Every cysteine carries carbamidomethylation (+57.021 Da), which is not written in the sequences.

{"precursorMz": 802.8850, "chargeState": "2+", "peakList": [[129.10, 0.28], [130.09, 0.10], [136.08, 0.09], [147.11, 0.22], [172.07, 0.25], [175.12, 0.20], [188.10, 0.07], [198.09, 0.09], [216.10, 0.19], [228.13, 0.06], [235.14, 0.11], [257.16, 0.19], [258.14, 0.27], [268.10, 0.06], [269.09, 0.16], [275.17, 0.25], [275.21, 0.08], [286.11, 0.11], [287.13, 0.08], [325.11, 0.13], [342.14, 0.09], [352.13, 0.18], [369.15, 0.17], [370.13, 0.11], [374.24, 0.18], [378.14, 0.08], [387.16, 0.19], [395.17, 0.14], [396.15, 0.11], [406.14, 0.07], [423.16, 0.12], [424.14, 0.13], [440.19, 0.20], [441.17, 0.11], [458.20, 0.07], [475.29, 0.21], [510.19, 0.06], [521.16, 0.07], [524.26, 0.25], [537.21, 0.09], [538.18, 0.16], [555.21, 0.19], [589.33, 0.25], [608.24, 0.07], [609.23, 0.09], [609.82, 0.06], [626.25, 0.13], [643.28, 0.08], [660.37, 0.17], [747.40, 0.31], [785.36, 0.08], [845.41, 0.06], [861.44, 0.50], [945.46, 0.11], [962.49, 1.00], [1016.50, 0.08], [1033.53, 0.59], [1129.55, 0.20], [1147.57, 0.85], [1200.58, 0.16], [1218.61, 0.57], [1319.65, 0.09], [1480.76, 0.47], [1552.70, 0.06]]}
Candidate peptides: {"GNNTANATNSANTVQK": "very strong"}
Mods: none
Chemical formula: C62H105N23O27
Monoisotopic mass: 1603.7550 Da
Precursor error: +0.3 ppm
Bond coverage: 14 of 15
Source protein: Suppressor protein STM1 (STM1, P39015)
Residues: 245-260
Taxon: Saccharomyces cerevisiae
Measured neutral mass: 1603.755 Da
Matched peaks: 129.10: y1-H2O, 130.09: y1-NH3, 147.11: y1, 172.07: b2, 188.10: internal NT-CO, 198.09: internal NT-H2O, 216.10: internal NT, 228.13: internal VQ, 257.16: y2-H2O, 258.14: y2-NH3, 269.09: b3-NH3, 275.17: y2, 286.11: b3, 287.13: internal NTA, 369.15: b4-H2O, 370.13: b4-NH3, 374.24: y3, 387.16: b4, 440.19: b5-H2O, 441.17: b5-NH3, 458.20: b5, 475.29: y4, 555.21: b6-NH3, 589.33: y5, 626.25: b7-NH3, 643.28: b7, 660.37: y6, 747.40: y7, 861.44: y8, 945.46: y9-NH3, 962.49: y9, 1016.50: y10-NH3, 1033.53: y10, 1147.57: y11, 1218.61: y12, 1319.65: y13

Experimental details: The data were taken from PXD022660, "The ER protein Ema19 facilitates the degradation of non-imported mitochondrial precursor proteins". Organisms in this study: Chlamydomonas reinhardtii and Saccharomyces cerevisiae. The study asks how the ER membrane protein Ema19 affects the fate of mitochondrial precursor proteins that fail to be imported in yeast. Sample conditions: material: cell lysate; medium: full medium with 2% glucose; extract: GFP-Trap co-immunoprecipitation, on-bead tryptic digest. The enzyme used for digestion was trypsin. Mass spectrometer: Q Exactive HF. These are deconvoluted peaks, so an ion of higher charge, the precursor included, can appear at its 1+ m/z.